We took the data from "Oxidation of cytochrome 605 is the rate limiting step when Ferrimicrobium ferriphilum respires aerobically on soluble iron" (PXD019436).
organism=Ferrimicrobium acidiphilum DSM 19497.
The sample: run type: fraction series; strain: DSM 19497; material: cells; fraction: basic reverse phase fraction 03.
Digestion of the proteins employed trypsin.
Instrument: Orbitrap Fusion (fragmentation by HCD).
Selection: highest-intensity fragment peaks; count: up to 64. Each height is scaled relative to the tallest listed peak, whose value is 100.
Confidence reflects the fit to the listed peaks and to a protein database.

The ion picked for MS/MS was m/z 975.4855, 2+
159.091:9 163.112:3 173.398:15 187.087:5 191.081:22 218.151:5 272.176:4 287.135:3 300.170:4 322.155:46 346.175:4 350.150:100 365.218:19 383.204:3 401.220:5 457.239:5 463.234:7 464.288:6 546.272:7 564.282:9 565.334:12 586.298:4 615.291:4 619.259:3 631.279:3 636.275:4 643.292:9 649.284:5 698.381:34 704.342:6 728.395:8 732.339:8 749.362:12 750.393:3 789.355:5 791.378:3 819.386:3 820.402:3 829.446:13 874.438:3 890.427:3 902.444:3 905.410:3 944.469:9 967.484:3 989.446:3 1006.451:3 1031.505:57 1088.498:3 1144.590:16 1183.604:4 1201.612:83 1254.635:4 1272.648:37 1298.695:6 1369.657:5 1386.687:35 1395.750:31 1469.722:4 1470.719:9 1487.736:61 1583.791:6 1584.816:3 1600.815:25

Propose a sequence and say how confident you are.
* YWITNAGISDTYTVFAK: confident, 99%

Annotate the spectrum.
218.151 = y2, 365.218 = y3, 464.288 = y4, 565.334 = y5, 728.395 = y6, 829.446 = y7, 944.469 = y8, 1031.505 = y9, 1144.590 = y10, 1201.612 = y11, 1272.648 = y12, 1386.687 = y13, 1487.736 = y14, 1600.815 = y15, 350.150 = b2, 463.234 = b3, 564.282 = b4, 749.362 = b6, 1183.604 = y11-H2O, 1254.635 = y12-H2O, 1369.657 = y13-NH3, 1469.722 = y14-H2O, 1470.719 = y14-NH3, 1583.791 = y15-NH3, 546.272 = b4-H2O, 732.339 = b6-NH3, 789.355 = b7-NH3, 902.444 = b8-NH3, 322.155 = a2, 272.176 = WI-CO internal, 287.135 = TNA internal, 300.170 = WI internal, 401.220 = WIT internal, 159.091 = imm(W)

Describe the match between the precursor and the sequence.
The m/z calculates to 975.4858, so the error is -0.3 ppm.

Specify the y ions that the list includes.
y2, y3, y4, y5, y6, y7, y8, y9, y10, y11, y12, y13, y14 and y15.

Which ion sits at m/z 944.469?
That peak, m/z 944.469, is y8: the last 8 residues (DTYTVFAK), charge 1+.

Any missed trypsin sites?
It has none.